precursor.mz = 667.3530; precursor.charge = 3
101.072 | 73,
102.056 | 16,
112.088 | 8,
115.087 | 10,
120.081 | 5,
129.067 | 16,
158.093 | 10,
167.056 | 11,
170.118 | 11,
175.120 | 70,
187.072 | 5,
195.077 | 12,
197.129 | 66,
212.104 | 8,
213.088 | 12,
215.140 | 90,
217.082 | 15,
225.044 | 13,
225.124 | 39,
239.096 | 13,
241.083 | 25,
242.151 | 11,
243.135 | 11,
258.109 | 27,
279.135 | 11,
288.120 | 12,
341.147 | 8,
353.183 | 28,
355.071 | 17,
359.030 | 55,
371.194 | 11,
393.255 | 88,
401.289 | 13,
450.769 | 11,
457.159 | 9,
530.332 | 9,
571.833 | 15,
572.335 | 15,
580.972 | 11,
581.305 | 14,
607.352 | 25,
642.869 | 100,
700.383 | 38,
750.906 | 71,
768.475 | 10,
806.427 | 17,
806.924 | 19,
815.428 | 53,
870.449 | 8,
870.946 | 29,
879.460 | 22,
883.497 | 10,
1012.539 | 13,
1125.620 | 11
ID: ELQETN[Deamidated]AALQ[Deamidated]DVRELLR
Probability correct: 99%
Formula: C84H142N24O32 | Calculated monoisotopic mass: 1999.0222 Da | Precursor error: +7.5 ppm | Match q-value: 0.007 | Neutral mass: 1999.037 Da | Stretches of unproven order: E1-L2, L9-Q10, V12-R13
Peak identities: y1 = 175.120; y3 = 401.289; y4 = 530.332; y6++ = 393.255; y7++ = 450.769; y9++ = 571.833; y10++ = 607.352; y11++ = 642.869; y12++ = 700.383; y13++ = 750.906; y14++ = 815.428; y15++ = 879.460; b2 = 243.135; b3 = 371.194; y1-NH3 = 158.093; y6-NH3 = 768.475; y7-NH3 = 883.497; y8-NH3 = 1012.539; y14-H2O++ = 806.427; y14-NH3++ = 806.924; y15-H2O++ = 870.449; y15-NH3++ = 870.946; b2-H2O = 225.124; b3-H2O = 353.183; a1 = 102.056; a2 = 215.140; internal N[Deamidated]A = 187.072; internal TN[Deamidated] = 217.082; internal LQ = 242.151; internal QE = 258.109; internal TN[Deamidated]A = 288.120; imm. Q = 101.072; imm. R-NH3 = 112.088; y9++ 13C = 572.335

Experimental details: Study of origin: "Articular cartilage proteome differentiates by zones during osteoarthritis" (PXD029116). The sample is from Homo sapiens. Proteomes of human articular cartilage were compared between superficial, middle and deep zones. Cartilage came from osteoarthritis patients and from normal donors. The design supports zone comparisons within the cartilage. Experimental condition: material: articular cartilage; extract: deep zone. Proteolytic enzyme: trypsin. The mass spectrometer was Q Exactive.